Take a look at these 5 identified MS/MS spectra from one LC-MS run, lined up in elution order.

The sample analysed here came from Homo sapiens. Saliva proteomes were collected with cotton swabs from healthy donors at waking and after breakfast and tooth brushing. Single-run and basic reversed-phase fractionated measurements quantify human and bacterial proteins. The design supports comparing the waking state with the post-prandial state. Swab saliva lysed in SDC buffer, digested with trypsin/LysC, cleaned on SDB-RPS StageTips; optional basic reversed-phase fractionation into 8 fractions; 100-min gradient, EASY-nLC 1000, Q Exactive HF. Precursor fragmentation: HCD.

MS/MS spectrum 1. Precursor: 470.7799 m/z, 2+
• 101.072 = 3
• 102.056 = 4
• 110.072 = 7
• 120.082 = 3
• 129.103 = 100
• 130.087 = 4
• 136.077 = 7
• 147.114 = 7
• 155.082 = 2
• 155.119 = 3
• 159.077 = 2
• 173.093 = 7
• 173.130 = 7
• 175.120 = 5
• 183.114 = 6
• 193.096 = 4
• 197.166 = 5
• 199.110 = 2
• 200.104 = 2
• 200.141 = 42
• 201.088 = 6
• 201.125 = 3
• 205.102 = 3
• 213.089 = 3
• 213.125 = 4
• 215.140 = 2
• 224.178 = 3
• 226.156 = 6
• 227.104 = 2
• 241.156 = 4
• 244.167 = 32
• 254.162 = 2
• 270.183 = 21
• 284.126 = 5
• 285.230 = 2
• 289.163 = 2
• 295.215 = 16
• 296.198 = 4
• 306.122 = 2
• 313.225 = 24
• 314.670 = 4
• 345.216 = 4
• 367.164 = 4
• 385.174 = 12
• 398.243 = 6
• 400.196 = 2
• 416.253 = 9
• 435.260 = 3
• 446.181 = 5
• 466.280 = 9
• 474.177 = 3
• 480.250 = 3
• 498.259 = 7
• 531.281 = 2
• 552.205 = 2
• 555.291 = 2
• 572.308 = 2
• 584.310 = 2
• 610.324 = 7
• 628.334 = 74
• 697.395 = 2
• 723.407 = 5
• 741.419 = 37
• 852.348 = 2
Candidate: AKLPDATPK 99%
Explained peaks: 129.103 -> y1-18, 628.334 -> y6, 200.141 -> b2, 741.419 -> y7, 244.167 -> y2, 313.225 -> b3, 295.215 -> b3-18, 385.174 -> int. PDAT, 416.253 -> y4, 147.114 -> y1, 610.324 -> y6-18, 173.093 -> int. AT, 183.114 -> b2-17, 226.156 -> y2-18, 398.243 -> y4-18, 723.407 -> y7-18, 284.126 -> int. PDA, 314.670 -> y6^2, 296.198 -> b3-17, 130.087 -> y1-17, 345.216 -> y3, 435.260 -> y8^2, 213.089 -> int. PD, 697.395 -> b7, 531.281 -> y5, 199.110 -> int. TP, 155.082 -> int. AT-18, 285.230 -> a3

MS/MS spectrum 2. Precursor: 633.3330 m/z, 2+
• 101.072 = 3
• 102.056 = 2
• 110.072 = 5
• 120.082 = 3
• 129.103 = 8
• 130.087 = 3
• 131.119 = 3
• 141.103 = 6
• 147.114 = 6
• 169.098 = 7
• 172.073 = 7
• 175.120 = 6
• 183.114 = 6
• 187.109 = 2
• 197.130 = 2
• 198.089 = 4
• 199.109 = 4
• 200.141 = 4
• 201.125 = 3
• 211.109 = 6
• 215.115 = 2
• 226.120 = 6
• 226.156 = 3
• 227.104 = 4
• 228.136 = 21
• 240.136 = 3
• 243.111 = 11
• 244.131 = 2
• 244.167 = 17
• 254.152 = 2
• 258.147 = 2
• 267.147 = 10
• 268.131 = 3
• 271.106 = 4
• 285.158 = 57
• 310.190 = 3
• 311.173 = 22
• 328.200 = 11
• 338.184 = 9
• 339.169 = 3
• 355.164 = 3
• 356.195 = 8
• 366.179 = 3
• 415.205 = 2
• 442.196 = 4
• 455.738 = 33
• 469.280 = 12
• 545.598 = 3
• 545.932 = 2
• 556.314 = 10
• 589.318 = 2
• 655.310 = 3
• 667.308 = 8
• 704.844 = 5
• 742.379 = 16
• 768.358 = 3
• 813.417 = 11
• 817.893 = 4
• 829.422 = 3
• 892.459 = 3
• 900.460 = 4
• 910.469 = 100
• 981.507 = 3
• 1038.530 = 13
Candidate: LNGAPAGESPQPK 99%
Explained peaks: 910.469 -> y9, 285.158 -> b3, 455.738 -> y9^2, 228.136 -> b2, 244.167 -> y2, 742.379 -> y7, 1038.530 -> y11, 469.280 -> y4, 328.200 -> a4, 813.417 -> y8, 243.111 -> int. NGA, 267.147 -> b3-18, 556.314 -> y5, 338.184 -> b4-18, 356.195 -> b4, 129.103 -> y1-18, 172.073 -> int. NG, 169.098 -> int. AP, 141.103 -> int. AP-28, 226.120 -> int. PQ, 147.114 -> y1, 211.109 -> b2-17, 200.141 -> a2, 442.196 -> int. ESPQ, 981.507 -> y10, 339.169 -> b4-17, 355.164 -> int. PAGE, 892.459 -> y9-18, 240.136 -> int. APA, 130.087 -> y1-17, 226.156 -> y2-18, 101.072 -> imm(Q), 268.131 -> b3-17, 102.056 -> imm(E)

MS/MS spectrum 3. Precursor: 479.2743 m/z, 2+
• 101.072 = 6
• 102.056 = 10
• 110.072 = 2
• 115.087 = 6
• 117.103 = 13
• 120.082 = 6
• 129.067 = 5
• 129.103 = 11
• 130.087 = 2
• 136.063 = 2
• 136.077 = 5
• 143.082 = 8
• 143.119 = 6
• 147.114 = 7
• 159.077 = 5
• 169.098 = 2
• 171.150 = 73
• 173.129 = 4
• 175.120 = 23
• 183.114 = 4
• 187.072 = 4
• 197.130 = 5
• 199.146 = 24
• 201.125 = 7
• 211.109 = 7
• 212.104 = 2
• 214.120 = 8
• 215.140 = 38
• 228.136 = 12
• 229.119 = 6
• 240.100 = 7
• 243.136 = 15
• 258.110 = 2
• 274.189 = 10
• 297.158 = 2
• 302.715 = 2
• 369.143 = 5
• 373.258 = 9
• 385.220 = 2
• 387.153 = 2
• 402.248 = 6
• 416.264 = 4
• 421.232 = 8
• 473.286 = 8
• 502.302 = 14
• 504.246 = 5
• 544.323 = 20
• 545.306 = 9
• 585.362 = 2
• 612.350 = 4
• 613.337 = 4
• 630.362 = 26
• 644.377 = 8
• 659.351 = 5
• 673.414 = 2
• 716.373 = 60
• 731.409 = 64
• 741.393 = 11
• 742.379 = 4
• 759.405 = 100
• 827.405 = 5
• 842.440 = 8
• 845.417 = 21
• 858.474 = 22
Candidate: VVEQQ(deam)VVR 99%
Explained peaks: 759.405 -> y6, 171.150 -> a2, 630.362 -> y5, 199.146 -> b2, 175.120 -> y1, 858.474 -> y7, 502.302 -> y4, 741.393 -> y6-18, 274.189 -> y2, 102.056 -> imm(E), 373.258 -> y3, 421.232 -> y7-17^2, 240.100 -> int. EQ-18, 211.109 -> int. VE-18, 201.125 -> int. VE-28, 101.072 -> imm(Q), 229.119 -> int. VE, 369.143 -> int. EQQ(deam)-18, 613.337 -> y5-17, 742.379 -> y6-17, 387.153 -> int. EQQ(deam), 258.110 -> int. EQ

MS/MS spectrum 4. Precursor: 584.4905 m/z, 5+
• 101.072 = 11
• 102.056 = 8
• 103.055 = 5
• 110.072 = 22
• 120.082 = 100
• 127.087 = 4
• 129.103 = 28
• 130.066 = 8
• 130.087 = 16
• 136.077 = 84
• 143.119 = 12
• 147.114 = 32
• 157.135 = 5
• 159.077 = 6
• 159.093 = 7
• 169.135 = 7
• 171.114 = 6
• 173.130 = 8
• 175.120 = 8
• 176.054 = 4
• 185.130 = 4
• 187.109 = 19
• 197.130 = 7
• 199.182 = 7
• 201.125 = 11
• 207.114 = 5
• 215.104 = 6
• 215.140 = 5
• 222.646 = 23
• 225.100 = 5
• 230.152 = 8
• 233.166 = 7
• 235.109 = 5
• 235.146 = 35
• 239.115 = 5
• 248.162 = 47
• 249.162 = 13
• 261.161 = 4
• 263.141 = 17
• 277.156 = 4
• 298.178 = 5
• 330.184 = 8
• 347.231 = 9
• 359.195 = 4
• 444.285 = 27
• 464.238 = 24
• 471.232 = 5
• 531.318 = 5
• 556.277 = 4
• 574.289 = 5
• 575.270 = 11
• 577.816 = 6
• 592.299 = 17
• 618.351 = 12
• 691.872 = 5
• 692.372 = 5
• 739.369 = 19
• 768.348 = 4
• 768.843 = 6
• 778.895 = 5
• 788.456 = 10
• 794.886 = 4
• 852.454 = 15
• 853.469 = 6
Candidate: (carb)-KADYEKHKVYAC(cam)EVTHQGLSSPVTK 90%
Explained peaks: 136.077 -> imm(Y), 248.162 -> y2, 147.114 -> y1, 129.103 -> y1-18, 444.285 -> y4, 222.646 -> y4^2, 110.072 -> imm(H), 130.087 -> y1-17, 618.351 -> y6, 101.072 -> imm(Q), 788.456 -> y8, 347.231 -> y3, 102.056 -> imm(E), 230.152 -> y2-18, 577.816 -> y11^2, 692.372 -> y13^2 13C, 691.872 -> y13^2, 531.318 -> y5, 298.178 -> int. PVT

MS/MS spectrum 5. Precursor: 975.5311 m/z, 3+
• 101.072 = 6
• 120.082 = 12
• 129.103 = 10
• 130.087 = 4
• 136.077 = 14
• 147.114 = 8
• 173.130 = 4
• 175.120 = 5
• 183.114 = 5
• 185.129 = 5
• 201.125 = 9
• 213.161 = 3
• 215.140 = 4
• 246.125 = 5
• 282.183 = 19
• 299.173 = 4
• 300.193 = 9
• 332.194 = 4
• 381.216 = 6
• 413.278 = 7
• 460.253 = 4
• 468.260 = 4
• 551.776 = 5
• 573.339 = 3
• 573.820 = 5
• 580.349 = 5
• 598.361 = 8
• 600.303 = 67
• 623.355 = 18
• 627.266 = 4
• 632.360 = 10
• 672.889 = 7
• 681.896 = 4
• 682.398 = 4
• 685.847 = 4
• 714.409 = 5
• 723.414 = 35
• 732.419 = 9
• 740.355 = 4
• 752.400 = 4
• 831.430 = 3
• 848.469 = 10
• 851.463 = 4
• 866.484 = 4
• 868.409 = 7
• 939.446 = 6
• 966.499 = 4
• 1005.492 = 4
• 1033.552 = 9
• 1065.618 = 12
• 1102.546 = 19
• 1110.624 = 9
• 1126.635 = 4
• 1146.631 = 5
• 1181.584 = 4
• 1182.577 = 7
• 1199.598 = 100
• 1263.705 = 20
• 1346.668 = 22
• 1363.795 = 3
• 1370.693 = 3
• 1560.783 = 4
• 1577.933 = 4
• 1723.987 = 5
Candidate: (ac)-LTVLSQPKATPSVTLFPPSSEELQANK 90%
Explained peaks: 1199.598 -> y11, 600.303 -> y11^2, 1346.668 -> y12, 282.183 -> int. VLS-18, 1102.546 -> y10, 120.082 -> imm(F), 129.103 -> y1-18, 201.125 -> int. TV, 300.193 -> int. VLS, 147.114 -> y1, 1182.577 -> y11-17, 101.072 -> imm(Q), 551.776 -> y10^2, 183.114 -> int. TV-18, 1005.492 -> y9, 173.130 -> int. TV-28, 215.140 -> int. TL, 1181.584 -> y11-18, 130.087 -> y1-17, 460.253 -> y4, 332.194 -> y3, 627.266 -> int. PPSSEE, 831.430 -> y7, 573.339 -> y5, 213.161 -> int. VL